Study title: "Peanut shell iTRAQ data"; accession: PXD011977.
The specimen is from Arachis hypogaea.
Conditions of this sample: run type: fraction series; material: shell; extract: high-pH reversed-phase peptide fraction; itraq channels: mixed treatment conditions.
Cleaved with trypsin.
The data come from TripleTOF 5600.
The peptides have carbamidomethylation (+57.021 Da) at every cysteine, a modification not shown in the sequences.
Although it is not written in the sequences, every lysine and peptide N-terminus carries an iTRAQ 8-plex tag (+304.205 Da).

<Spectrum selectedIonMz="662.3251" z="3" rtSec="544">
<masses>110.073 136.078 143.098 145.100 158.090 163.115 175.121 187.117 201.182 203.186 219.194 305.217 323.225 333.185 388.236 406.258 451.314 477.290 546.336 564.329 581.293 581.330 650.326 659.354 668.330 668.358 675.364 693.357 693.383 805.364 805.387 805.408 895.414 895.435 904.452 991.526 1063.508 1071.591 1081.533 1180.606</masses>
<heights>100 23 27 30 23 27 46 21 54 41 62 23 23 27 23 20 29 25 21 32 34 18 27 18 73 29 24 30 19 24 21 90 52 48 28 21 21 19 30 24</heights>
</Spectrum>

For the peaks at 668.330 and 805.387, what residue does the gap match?
They sit 137.057 apart, and that matches histidine (H) (residue mass 137.059).

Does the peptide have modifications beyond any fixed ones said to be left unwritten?
No, there is none to report.

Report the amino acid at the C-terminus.
Arginine, i.e. R.

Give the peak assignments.
175.121 = y1 +R | 333.185 = y3 +AS | 581.293 = y5 +TF | 668.330 = y6 +S | 805.387 = y7 +H | 904.452 = y8 +V | 406.258 = b1 +T | 477.290 = b2 +A | 564.329 = b3 +S | 693.383 = b4 +E | 895.435 = b6 +SD | 1081.533 = b8 +VS | 1180.606 = b9 +V | 158.090 = y1-NH3 | 650.326 = y6-H2O | 675.364 = b4-H2O | 1063.508 = b8-H2O | 110.073 = immonium H

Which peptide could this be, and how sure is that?
TASESDVSVHSTFASR
Probability: 99%

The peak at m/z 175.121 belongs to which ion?
Assignment for m/z 175.121: y1, i.e. the last residue (R), charge 1+.